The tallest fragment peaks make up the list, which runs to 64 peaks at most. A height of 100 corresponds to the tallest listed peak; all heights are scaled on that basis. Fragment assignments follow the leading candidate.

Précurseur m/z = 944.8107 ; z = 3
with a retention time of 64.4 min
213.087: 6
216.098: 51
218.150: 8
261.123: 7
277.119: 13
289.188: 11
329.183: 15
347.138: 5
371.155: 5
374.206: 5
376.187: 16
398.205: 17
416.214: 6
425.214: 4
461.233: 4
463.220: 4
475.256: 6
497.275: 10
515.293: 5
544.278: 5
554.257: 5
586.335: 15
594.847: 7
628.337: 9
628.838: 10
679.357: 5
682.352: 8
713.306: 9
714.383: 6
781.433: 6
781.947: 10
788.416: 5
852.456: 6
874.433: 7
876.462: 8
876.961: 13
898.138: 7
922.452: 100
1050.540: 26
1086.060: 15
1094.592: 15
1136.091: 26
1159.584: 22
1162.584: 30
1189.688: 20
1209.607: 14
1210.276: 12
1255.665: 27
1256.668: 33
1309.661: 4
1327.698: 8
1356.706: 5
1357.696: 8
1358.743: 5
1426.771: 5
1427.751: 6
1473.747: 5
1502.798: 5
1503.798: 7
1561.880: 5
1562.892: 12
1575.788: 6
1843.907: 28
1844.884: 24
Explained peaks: 425.214 -> y3 | 554.257 -> y4 | 682.352 -> y5 | 781.433 -> y6 | 852.456 -> y7 | 1473.747 -> y13 | 1843.907 -> y17 | 922.452 -> y17++ | 1086.060 -> y20++ | 1159.584 -> y21++ | 216.098 -> b2 | 329.183 -> b3 | 416.214 -> b4 | 1327.698 -> y12-H2O | 398.205 -> b4-H2O | 497.275 -> b5-H2O | 371.155 -> internal PGTD | 376.187 -> internal VFE | 463.220 -> internal SVFE | 475.256 -> internal VFEV
Potential peptides:
#1 SQLSVFEVVPGTDQVDHAAAVKEYSR, 0.90
Modified residues: none; Elemental formula: C124H194N34O42; Share of listed intensity explained: 41%; Bond coverage: 12 of 25; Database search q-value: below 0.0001; Protein: Germinal-center associated nuclear protein (Mcm3ap, Q9WUU9); Observed mass: 2831.410 Da

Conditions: Source organism: Mus musculus. Recorded for this sample: material: nuclear extract; extract: GFP-trap immunoprecipitate. Proteins were proteolysed with trypsin. Instrument: Q Exactive HF-X (fragmentation by HCD).